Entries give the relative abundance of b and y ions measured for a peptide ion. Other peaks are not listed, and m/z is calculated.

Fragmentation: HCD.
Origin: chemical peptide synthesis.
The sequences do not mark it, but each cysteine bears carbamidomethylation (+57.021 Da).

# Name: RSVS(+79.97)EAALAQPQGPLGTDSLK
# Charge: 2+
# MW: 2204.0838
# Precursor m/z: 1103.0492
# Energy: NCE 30
> 147.113[9] y1
> 260.197[4] y2
> 343.209[5] b3
> 347.229[28] y3
> 462.256[6] y4
> 563.304[8] y5
> 620.325[16] y6
> 639.250[7] b5
> 710.287[9] b6
> 781.324[21] b7
> 830.462[12] y8
> 887.483[33] y9
> 894.408[19] b8
> 965.445[18] b9
> 1093.504[58] b10
> 1112.595[100] y11
> 1240.653[11] y12
> 1311.690[15] y13
> 1318.615[7] b12
> 1375.637[7] b13
> 1424.774[7] y14
> 1495.812[6] y15
> 1566.849[6] y16

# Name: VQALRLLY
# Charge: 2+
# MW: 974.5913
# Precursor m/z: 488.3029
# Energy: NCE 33
> 182.081[24] y1
> 228.134[19] b2
> 284.682[2] b5++
> 295.165[6] y2
> 299.171[3] b3
> 339.221[2] y5++
> 341.224[3] b6++
> 564.350[4] y4
> 677.434[15] y5
> 748.472[100] y6
> 794.525[4] b7
> 876.530[19] y7

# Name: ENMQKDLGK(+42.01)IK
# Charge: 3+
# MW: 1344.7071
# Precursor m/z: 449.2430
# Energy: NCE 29
> 147.113[16] y1
> 215.655[2] y3++
> 244.093[5] b2
> 244.166[4] y4++
> 260.197[19] y2
> 300.708[2] y5++
> 422.269[18] y7++
> 430.302[11] y3
> 486.298[5] y8++
> 487.324[100] y4
> 551.818[16] y9++
> 600.408[22] y5
> 608.840[9] y10++
> 715.435[26] y6
> 746.314[3] b6
> 843.530[10] y7
> 971.588[2] y8

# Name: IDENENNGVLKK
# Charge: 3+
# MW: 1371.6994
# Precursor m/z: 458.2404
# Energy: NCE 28
> 147.113[9] y1
> 229.118[14] b2
> 272.694[1] y5++
> 275.208[8] y2
> 329.716[1] y6++
> 358.161[1] b3
> 386.737[2] y7++
> 388.292[9] y3
> 451.259[2] y8++
> 472.204[2] b4
> 487.360[3] y4
> 508.280[16] y9++
> 544.382[8] y5
> 572.801[28] y10++
> 630.315[100] y11++
> 658.425[5] y6
> 772.468[7] y7
> 901.510[4] y8
> 1015.553[4] y9

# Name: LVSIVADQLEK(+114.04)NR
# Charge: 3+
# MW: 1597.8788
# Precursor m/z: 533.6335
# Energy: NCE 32
> 175.119[11] y1
> 213.160[65] b2
> 289.162[22] y2
> 300.192[63] b3
> 330.675[1] y4++
> 413.276[4] b4
> 451.246[7] y6++
> 508.760[14] y7++
> 512.344[3] b5
> 531.300[53] y3
> 544.278[25] y8++
> 593.812[36] y9++
> 650.354[5] y10++
> 660.342[100] y4
> 693.870[12] y11++
> 743.405[2] y12++
> 773.426[67] y5
> 826.467[2] b8
> 901.485[39] y6
> 1016.512[70] y7
> 1087.549[97] y8
> 1186.617[41] y9

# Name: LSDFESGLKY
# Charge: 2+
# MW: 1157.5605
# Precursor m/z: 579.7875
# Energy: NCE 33
> 182.081[25] y1
> 201.123[62] b2
> 310.176[75] y2
> 316.150[32] b3
> 422.216[1] y7++
> 423.260[10] y3
> 463.219[3] b4
> 480.282[22] y4
> 489.251[4] b9++
> 567.314[57] y5
> 592.261[2] b5
> 696.356[32] y6
> 736.315[17] b7
> 843.425[40] y7
> 849.399[1] b8
> 958.452[75] y8
> 977.494[4] b9
> 1045.484[100] y9

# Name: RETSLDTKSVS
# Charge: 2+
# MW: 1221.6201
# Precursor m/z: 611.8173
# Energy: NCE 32
> 106.050[1] y1
> 205.118[4] y2
> 286.151[2] b2
> 387.199[4] b3
> 420.245[4] y4
> 466.246[8] b8++
> 474.231[4] b4
> 509.762[69] b9++
> 521.293[11] y5
> 559.296[32] b10++
> 587.315[15] b5
> 702.342[100] b6
> 803.389[69] b7
> 931.484[39] b8
> 1018.516[5] b9

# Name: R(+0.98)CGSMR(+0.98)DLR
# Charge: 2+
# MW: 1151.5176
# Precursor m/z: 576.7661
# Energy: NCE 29
> 175.119[20] y1
> 288.203[72] y2
> 318.123[3] b2
> 403.230[23] y3
> 489.710[20] b8++
> 498.223[28] y8++
> 560.315[13] y4
> 691.356[15] y5
> 778.388[17] y6
> 835.409[100] y7
> 978.413[3] b8
> 995.440[19] y8